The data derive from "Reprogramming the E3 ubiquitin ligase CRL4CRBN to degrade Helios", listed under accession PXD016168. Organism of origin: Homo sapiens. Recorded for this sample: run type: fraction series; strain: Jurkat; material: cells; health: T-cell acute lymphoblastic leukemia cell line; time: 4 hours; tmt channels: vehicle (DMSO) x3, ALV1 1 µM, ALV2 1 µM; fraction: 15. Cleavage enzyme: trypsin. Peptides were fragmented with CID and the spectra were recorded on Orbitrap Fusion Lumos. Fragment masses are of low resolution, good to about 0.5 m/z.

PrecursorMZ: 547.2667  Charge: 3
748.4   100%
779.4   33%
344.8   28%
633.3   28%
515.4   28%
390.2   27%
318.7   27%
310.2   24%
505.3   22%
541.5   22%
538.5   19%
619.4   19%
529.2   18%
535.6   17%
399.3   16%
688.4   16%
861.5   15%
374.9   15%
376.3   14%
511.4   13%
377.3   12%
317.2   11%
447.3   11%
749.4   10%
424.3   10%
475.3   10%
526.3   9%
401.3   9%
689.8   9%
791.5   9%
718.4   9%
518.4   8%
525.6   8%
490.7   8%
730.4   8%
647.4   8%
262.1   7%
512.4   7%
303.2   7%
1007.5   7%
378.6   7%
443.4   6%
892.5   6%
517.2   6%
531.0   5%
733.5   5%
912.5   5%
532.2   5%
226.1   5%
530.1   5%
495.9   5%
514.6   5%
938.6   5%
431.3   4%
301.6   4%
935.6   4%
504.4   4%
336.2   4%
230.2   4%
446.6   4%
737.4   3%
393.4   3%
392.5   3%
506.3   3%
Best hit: (+229.16)-FQNC(+57.02)IDSFHSR (99%)
Elemental formula: C68[13C]4H107N20[15N]O21S
Backbone bonds with an ion: 8 of 10
Taxon: Homo sapiens
Order taken from the database: F1-Q2, S7-F8
Fragment matches: 748.4 -> y6; 779.4 -> b4; 633.3 -> y5; 390.2 -> b4 2+; 310.2 -> b3 2+; 505.3 -> b2; 541.5 -> precursor-H2O 3+; 619.4 -> b3; 399.3 -> y3; 861.5 -> y7; 374.9 -> y6 2+; 511.4 -> y8 2+; 317.2 -> y5 2+; 749.4 -> y6 M+1; 689.8 -> b9 2+; 730.4 -> y6-H2O; 262.1 -> y2; 1007.5 -> b6; 892.5 -> b5; 733.5 -> b10 2+; 431.3 -> y7 2+; 504.4 -> b6 2+; 506.3 -> b2 M+1